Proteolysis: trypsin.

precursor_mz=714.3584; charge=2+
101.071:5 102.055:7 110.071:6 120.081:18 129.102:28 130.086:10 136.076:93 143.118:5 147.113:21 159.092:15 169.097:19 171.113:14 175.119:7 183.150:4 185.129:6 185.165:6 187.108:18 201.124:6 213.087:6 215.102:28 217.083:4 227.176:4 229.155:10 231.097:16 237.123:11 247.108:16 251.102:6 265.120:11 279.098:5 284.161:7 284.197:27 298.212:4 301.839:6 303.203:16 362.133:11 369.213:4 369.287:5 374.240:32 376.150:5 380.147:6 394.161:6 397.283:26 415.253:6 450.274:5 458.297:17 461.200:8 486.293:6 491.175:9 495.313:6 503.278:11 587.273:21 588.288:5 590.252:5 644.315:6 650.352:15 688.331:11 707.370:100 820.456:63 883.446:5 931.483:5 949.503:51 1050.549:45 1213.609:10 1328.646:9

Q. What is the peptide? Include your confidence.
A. VDYTELGFEAGVK
P(correct): 0.99

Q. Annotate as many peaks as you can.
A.
m/z 102.055: E immonium
m/z 120.081: F immonium
m/z 129.102: y1-H2O
m/z 130.086: y1-NH3
m/z 136.076: Y immonium
m/z 143.118: internal LG-CO
m/z 147.113: y1
m/z 171.113: internal LG
m/z 187.108: a2
m/z 213.087: internal TE-H2O
m/z 215.102: b2
m/z 229.155: y2-NH3
m/z 231.097: internal TE
m/z 237.123: internal YT-CO
m/z 247.108: internal YT-H2O
m/z 251.102: internal DY-CO
m/z 265.120: internal YT
m/z 279.098: internal DY
m/z 303.203: y3
m/z 362.133: internal DYT-H2O
m/z 374.240: y4
m/z 376.150: internal YTE-H2O
m/z 380.147: internal DYT
m/z 394.161: internal YTE
m/z 461.200: b4-H2O
m/z 503.278: y5
m/z 590.252: b5-H2O
m/z 650.352: y6
m/z 707.370: y7
m/z 820.456: y8
m/z 931.483: y9-H2O
m/z 949.503: y9
m/z 1050.549: y10
m/z 1213.609: y11
m/z 1328.646: y12

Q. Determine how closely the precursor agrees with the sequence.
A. The calculated m/z comes out at 714.3563, for an error of +3.0 ppm.